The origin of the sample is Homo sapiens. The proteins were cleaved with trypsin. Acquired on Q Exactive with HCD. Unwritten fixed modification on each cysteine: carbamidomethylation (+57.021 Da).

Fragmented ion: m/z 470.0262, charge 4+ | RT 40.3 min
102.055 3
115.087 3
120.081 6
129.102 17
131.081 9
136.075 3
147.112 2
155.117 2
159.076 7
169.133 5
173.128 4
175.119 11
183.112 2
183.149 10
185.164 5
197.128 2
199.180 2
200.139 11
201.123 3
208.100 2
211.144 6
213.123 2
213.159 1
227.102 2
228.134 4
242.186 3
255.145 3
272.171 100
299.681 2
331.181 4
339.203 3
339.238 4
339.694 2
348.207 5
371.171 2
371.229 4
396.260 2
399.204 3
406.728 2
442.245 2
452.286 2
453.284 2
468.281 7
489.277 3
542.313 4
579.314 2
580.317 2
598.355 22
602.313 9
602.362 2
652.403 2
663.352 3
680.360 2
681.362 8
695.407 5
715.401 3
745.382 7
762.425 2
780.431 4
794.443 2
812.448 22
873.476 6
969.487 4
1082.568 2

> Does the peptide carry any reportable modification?
No modification to report.

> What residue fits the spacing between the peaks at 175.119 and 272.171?
The residue matching the gap of 97.052 is proline (P), residue mass 97.053.

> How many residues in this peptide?
17 residues long.

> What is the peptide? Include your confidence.
NIKLEPVPLKGTSLDPR [0.99]

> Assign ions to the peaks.
272.171  y2
598.355  b5
200.139  a2
175.119  y1
183.149  int PL-CO
131.081  int GT-CO
468.281  int KLEP
745.382  y7
159.076  int GT
211.144  int PL
873.476  y8
169.133  int PV-CO
695.407  b6
348.207  b6++
542.313  y10++
228.134  b2
173.128  int SL-CO
339.238  int PLK
371.229  int KLE
255.145  y2-NH3
201.123  int SL
242.186  int IK
339.203  b3-NH3
102.055  E immonium
339.694  b6-NH3++
183.112  int SL-H2O
227.102  int EP
452.286  b4-NH3
396.260  int PLKG
197.128  int PV
299.681  b5++